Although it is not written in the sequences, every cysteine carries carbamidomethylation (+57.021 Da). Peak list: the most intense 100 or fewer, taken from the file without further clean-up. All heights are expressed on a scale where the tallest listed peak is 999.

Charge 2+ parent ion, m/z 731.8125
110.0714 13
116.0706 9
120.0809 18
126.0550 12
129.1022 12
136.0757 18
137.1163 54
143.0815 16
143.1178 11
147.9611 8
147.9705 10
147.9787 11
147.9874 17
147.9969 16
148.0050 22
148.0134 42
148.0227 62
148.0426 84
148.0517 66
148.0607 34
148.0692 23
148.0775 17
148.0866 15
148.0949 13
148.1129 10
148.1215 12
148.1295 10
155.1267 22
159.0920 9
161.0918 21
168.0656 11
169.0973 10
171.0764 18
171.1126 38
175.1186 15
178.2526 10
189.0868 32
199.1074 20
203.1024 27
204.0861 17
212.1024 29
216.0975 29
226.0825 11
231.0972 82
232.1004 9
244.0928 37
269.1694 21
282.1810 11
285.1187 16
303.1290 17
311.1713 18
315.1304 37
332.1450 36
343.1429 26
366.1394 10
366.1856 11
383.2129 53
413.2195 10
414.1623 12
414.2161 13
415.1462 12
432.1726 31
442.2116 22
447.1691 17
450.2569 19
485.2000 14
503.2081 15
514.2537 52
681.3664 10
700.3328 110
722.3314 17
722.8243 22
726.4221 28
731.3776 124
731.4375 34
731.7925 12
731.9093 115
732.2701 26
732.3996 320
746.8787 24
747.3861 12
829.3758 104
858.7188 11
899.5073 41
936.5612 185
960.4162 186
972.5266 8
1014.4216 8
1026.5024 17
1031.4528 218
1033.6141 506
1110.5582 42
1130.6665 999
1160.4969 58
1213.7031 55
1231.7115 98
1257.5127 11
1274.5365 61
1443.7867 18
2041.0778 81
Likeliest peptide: STNEAMEWMNNK(+8)
Confidence: 99%
PTMs: a heavy SILAC label on K12 | Formula: C53[13C]6H91N15[15N]2O22S2 | Theoretical neutral mass: 1461.6108 Da | Share of listed intensity explained: 24% | Bonds covered: 10 of 11 | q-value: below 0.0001 | Protein: Heat shock 70 kDa protein 4 (HSPA4, P34932) | Precursor neutral mass: 1461.610 Da | Order not shown by the fragments: S1-T2
Peak assignments: 137.1163 y1-H2O, 155.1267 y1, 159.0920 imm(W), 161.0918 a2, 171.0764 b2-H2O, 189.0868 b2, 269.1694 y2, 285.1187 b3-H2O, 303.1290 b3, 315.1304 int NEA, 366.1856 y3-NH3, 383.2129 y3, 414.1623 b4-H2O, 415.1462 b4-NH3, 432.1726 b4, 447.1691 int MEW, 485.2000 b5-H2O, 503.2081 b5, 514.2537 y4, 700.3328 y5, 829.3758 y6, 960.4162 y7, 1014.4216 y8-NH3, 1031.4528 y8, 1160.4969 y9, 1257.5127 y10-NH3, 1274.5365 y10

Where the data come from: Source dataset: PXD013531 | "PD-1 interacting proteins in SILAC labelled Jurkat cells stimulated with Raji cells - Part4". Organism: Homo sapiens. Conditions of this sample: strain: Jurkat T cells with heavy-labelled Raji B cells; material: PD-1-OST affinity-purified complexes from cell lysate; extract: Strep-Tactin affinity purification. Enzymatic digestion was performed using trypsin. Instrument used: Orbitrap Fusion Lumos. The peak lists were processed by MaxQuant, which moves fragments of known charge to their 1+ m/z.